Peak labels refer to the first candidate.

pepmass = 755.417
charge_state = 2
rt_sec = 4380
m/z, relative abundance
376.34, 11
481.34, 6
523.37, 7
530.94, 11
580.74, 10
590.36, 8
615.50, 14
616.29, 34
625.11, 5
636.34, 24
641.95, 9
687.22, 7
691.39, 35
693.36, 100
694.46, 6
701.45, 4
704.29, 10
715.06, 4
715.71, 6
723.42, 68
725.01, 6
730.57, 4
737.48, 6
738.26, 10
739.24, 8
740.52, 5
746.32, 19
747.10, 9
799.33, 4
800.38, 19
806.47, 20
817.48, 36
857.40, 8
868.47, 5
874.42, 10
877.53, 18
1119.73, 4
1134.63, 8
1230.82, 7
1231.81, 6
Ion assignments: 376.34 [y(1)+], 616.29 [b(5)-NH3+], 636.34 [y(3)+], 641.95 [y(9)++], 687.22 [b(6)-NH3+], 693.36 [y(4)+], 694.46 [y(4)+ isotope], 704.29 [b(6)+], 746.32 [p-H2O++], 799.33 [b(7)-H2O+], 800.38 [b(7)-NH3+], 806.47 [y(5)+], 817.48 [b(7)+], 857.40 [b(8)-NH3+], 874.42 [b(8)+], 877.53 [y(6)+], 1119.73 [y(8)+], 1134.63 [b(10)+]
Likeliest peptide: VQYNQAIGPYK[TMT6plex]
Posterior probability: 99%
Alternatives: none in contention
Mods: a TMT 6/10/11-plex tag on K11 | Chemical formula: C67[13C]4H109N16[15N]O19 | Monoisotopic mass: 1508.8190 Da | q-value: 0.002 | Measured neutral mass: 1508.819 Da | Order not shown by the fragments: V1-Q2, N4-Q5, P9-Y10

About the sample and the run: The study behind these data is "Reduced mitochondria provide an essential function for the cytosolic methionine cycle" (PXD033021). The sample analysed here came from Paratrimastix pyriformis. Sample conditions: material: cells; tmt channels: differential centrifugation subcellular fractions (LOPIT). Cleavage enzyme: trypsin. Fragmentation was carried out by CID, with Orbitrap Fusion as the instrument. The fragment scans are low resolution (about ±0.5 m/z).